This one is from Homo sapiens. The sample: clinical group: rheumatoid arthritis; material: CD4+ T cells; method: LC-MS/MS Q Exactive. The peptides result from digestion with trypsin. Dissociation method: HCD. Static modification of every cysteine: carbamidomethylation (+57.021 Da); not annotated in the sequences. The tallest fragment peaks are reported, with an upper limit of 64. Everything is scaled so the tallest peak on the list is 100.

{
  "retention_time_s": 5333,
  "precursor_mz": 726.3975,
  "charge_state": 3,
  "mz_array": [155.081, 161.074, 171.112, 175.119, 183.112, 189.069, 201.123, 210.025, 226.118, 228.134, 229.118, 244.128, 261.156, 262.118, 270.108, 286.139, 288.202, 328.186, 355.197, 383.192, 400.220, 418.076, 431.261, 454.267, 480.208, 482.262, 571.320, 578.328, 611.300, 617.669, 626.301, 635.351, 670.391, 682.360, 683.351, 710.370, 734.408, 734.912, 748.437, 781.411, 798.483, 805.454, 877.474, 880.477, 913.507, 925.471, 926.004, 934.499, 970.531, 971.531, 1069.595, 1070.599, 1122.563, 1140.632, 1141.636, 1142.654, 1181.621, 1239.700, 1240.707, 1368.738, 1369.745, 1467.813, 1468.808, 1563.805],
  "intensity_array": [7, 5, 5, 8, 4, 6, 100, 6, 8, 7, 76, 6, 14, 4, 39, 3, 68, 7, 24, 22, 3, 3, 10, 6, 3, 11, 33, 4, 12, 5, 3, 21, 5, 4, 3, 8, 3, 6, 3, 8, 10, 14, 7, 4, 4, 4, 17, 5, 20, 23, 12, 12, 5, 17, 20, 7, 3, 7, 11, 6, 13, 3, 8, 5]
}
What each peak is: {"internal PG": 155.08, "internal VA": 171.11, "y1": 175.12, "a2": 201.12, "internal AVG": 228.13, "b2": 229.12, "internal DK": 244.13, "internal PGD": 270.11, "internal GDI": 286.14, "y2": 288.20, "b3": 328.19, "internal PGDI": 383.19, "internal VGDK": 400.22, "a5": 454.27, "b5": 482.26, "y5": 571.32, "internal PGDIVE": 611.30, "y6": 670.39, "b7": 710.37, "y14++": 734.41, "y14++ isotope": 734.91, "y7": 798.48, "y8": 913.51, "y9": 970.53, "y9 isotope": 971.53, "y10": 1069.60, "y10 isotope": 1070.60, "y11": 1140.63, "y11 isotope": 1141.64, "y12": 1239.70, "y12 isotope": 1240.71, "y13": 1368.74, "y14": 1467.81}
Matches:
* DIVPGDIVEVAVGDKVPADLR [70%]
* DIVPGDIVEVAVGDKVPADIR [25%]
These differ only by I and L, which have the same mass.
Measured neutral mass: 2176.171 Da